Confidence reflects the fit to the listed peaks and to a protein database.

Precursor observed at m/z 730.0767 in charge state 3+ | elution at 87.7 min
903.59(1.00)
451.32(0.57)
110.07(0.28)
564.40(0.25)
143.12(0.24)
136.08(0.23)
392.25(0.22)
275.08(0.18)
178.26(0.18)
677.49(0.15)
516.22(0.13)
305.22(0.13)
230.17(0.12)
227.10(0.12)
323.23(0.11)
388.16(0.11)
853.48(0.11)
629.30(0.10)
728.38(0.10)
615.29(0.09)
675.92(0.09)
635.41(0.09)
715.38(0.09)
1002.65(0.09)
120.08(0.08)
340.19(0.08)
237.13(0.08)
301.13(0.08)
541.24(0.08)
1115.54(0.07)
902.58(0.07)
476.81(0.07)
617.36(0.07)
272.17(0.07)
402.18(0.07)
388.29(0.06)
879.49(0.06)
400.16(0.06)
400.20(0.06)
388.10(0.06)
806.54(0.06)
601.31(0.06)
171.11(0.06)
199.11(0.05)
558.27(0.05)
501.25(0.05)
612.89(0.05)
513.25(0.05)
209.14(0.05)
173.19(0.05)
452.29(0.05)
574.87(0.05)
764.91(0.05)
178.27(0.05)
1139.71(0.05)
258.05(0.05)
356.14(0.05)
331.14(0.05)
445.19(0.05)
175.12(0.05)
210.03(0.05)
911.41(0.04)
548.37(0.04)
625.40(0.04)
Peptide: GIC(+57.02)NLLNTYHVPELIK(+304.21)
Estimated probability: 99%
Modifications: carbamidomethylation on C3 and a TMTpro tag on K16 | Molecular formula: C93[13C]7H163N23[15N]2O27S | Theoretical neutral mass: 2187.2047 Da | Precursor error: +1.7 ppm | Explained intensity: 62% | Cleavages seen: 11 of 15 | Taxon: Mus musculus | Stretches of unproven order: G1-I2, L6-Y9
Marked peaks:
110.07  imm. H
136.08  imm. Y
143.12  a2
171.11  b2
199.11  internal PE-CO
209.14  internal HV-CO
227.10  internal PE
237.13  internal HV
275.08  internal C(+57.02)N
301.13  internal YH
305.22  whole tag
331.14  b3
340.19  internal PEL
388.16  internal IC(+57.02)N
400.20  internal YHV
402.18  internal TYH
445.19  b4
451.32  y1
452.29  y5²⁺
501.25  internal IC(+57.02)NL
516.22  internal NTYH
541.24  b5-NH3
558.27  b5
564.40  y2
677.49  y3
806.54  y4
903.59  y5
1002.65  y6
1139.71  y7

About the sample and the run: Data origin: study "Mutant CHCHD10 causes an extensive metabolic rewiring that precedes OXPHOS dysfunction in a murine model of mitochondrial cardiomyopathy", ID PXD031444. The sample under study is from Mus musculus. Sample details: material: heart. Protease for the digest: trypsin. For these measurements the instrument was Orbitrap Fusion Lumos and fragmentation was done by HCD.